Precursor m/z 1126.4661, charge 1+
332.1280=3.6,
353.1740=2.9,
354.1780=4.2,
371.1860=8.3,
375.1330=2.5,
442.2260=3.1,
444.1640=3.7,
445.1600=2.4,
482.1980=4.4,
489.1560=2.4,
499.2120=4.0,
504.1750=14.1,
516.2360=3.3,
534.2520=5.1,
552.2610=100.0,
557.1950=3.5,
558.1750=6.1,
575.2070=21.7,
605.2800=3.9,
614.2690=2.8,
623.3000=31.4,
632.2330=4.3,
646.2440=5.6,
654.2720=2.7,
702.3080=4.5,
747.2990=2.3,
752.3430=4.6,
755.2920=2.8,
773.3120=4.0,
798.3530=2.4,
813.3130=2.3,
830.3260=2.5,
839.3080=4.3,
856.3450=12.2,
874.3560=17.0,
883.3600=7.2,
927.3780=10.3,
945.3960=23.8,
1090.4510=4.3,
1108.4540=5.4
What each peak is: [(552.2610, "y(5)"), (623.3000, "y(6) +A"), (752.3430, "y(7) +E"), (375.1330, "b(3) +NEM"), (504.1750, "b(4) +E"), (575.2070, "b(5) +A"), (773.3120, "b(7) +PT"), (874.3560, "b(8) +T"), (945.3960, "b(9) +A"), (534.2520, "y(5)-H2O"), (557.1950, "b(5)-H2O"), (558.1750, "b(5)-NH3"), (755.2920, "b(7)-H2O"), (856.3450, "b(8)-H2O"), (927.3780, "b(9)-H2O"), (1108.4540, "parent-H2O"), (332.1280, "internal MEA"), (371.1860, "internal APTT")]
First choice: NEMEAPTTAY, probability 0.99
Theoretical neutral mass: 1125.4648 Da
Mass error: -5.3 ppm
Matched intensity: 78%
Bonds covered: 6 of 9
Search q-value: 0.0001
Source protein: Hematopoietic lineage cell-specific protein (HCLS1, P14317)
Organism: Homo sapiens

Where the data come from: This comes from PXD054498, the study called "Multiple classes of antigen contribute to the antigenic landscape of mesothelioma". Species sampled: Homo sapiens. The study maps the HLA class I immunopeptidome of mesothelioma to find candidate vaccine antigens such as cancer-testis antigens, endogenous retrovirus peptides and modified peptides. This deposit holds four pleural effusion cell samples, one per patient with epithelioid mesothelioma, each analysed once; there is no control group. Sample details: material: pleural effusion cells; clinical group: epithelioid malignant pleural mesothelioma; extract: HLA class I peptides (W6/32 immunoprecipitation). Protease digestion: not performed. Instrument: Bruker Daltonics timsTOF series.